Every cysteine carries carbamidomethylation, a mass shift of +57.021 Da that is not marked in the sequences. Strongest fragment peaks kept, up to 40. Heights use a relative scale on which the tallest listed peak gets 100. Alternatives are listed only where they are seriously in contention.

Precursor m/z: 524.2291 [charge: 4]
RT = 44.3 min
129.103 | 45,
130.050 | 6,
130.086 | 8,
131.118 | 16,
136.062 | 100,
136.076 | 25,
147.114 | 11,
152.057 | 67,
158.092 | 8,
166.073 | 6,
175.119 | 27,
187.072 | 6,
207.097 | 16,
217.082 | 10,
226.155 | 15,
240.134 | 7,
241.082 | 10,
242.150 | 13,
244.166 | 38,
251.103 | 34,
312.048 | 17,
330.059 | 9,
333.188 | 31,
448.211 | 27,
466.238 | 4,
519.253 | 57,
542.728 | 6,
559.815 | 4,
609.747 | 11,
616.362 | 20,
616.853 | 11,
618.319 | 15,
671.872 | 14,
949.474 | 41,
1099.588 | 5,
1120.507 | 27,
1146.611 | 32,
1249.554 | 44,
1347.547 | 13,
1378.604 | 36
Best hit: KQHRES[Phospho]GEGEEEVADSAR 90%
Mods: phosphorylation on S6
Molecular formula: C79H129N28O37P
Calculated monoisotopic mass: 2092.8811 Da
Matched intensity: 34%
Bonds covered: 7 of 17
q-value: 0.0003
From protein: Leucine-rich repeat-containing protein 47 (Lrrc47, Q505F5)
Location: 288-305
Species: Mus musculus
Assigned peaks: y1 = 175.12, y3 = 333.19, y4 = 448.21, y5 = 519.25, y6 = 618.32, b10(2+) = 609.75, b11 = 1347.55, y1-17 = 158.09, b2-17 = 240.13, b10-98 = 1120.51, b11-98 = 1249.55, b12-98 = 1378.60

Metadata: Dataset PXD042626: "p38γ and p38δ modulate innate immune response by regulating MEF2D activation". Sample: Mus musculus. Digestion protease: trypsin. The experiment used Q Exactive HF as its mass spectrometer.